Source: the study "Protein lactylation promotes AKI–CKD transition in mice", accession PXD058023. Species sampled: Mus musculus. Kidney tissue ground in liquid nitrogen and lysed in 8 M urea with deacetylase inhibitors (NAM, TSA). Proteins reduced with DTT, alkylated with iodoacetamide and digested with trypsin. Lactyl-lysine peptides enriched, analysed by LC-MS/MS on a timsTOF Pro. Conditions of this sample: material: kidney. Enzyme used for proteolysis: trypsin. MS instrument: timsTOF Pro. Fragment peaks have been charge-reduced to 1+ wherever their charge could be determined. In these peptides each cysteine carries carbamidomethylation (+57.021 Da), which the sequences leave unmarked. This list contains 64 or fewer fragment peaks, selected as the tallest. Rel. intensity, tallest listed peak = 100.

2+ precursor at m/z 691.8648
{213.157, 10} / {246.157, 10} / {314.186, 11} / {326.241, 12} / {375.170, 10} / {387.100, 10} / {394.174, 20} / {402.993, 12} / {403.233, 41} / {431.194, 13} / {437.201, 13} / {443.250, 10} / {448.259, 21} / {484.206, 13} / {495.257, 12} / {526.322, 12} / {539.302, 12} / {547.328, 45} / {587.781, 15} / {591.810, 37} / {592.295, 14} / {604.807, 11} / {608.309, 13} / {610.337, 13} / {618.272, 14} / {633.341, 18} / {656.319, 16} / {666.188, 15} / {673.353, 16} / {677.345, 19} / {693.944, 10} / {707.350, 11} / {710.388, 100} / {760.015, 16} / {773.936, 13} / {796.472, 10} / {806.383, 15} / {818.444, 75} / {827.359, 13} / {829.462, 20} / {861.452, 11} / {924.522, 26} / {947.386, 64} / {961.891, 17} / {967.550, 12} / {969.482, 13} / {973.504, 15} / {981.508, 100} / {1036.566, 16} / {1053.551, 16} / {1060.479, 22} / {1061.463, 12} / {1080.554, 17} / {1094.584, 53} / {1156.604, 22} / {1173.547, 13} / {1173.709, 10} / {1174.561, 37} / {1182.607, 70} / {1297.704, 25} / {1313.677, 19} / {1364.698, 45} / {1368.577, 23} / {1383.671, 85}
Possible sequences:
* SLEEK(hib)YVAVMK (fairly high)
Mods: hydroxyisobutyrylation on K5; Precursor mass error: -0.9 ppm; Matched intensity: 22%; Cleavages seen: 6 of 10; Source protein: Dual E2 ubiquitin-conjugating enzyme/E3 ubiquitin-protein ligase BIRC6 (Birc6, O88738); Residues: 4548-4558; Taxon: Mus musculus; Precursor neutral mass: 1381.715 Da
Peak assignments: 448.259 [y4], 547.328 [y5], 591.810 [y9++], 656.319 [b5-NH3], 710.388 [y6], 924.522 [y7], 1053.551 [y8], 1182.607 [y9]